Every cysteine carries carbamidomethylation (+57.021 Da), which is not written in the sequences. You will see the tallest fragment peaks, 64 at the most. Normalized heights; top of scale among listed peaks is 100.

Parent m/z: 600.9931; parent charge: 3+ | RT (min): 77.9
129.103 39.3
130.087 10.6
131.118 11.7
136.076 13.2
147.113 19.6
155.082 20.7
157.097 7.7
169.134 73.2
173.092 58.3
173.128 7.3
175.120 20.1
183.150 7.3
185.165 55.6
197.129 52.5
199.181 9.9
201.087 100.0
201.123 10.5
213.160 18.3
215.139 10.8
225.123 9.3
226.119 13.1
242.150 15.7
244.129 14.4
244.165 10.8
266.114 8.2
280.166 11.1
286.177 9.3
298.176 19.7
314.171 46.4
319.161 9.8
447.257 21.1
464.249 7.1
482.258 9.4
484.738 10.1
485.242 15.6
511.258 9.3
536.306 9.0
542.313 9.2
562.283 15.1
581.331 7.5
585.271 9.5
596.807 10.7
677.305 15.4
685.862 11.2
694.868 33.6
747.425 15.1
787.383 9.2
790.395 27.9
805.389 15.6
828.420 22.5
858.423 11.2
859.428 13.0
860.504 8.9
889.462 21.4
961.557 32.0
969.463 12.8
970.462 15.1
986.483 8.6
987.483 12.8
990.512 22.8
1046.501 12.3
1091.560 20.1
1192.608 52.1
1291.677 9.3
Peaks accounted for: y1 +K 147.113, y3 +GD 319.161, y4 +K 447.257, y5 +D 562.283, y6 +D 677.305, y7 +L 790.395, y8 +V 889.462, y9 +T 990.512, y10 +T 1091.560, y11 +T 1192.608, y11(2+) 596.807, y12 +V 1291.677, y13(2+) +P 694.868, b2 +AE 201.087, b3 +I 314.171, y1-18 129.103, y1-17 130.087, y2-18 244.129, y13-18(2+) 685.862, a2 173.092, a3 286.177, internal VP-28 169.134, internal VT-28 173.128, internal IV-28 185.165, internal VP 197.129, internal VT 201.123, internal IV 213.160, internal PVT-18 280.166, internal PVT 298.176
Candidate peptides:
1) AEIVPVTTTVLDDKGDK - 99%
Modifications: none | Monoisotopic mass: 1799.9517 Da | Precursor mass error: +3.2 ppm | Protein: 3-ketoacyl-CoA thiolase A, peroxisomal (Acaa1a, Q921H8) | Location: 221-237 | Observed mass: 1799.957 Da | Residues the ladder does not order: A1-E2, G15-D16

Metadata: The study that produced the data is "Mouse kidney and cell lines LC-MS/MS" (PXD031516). Derived from Mus musculus. Digested with trypsin. The technique used to fragment the peptides was HCD.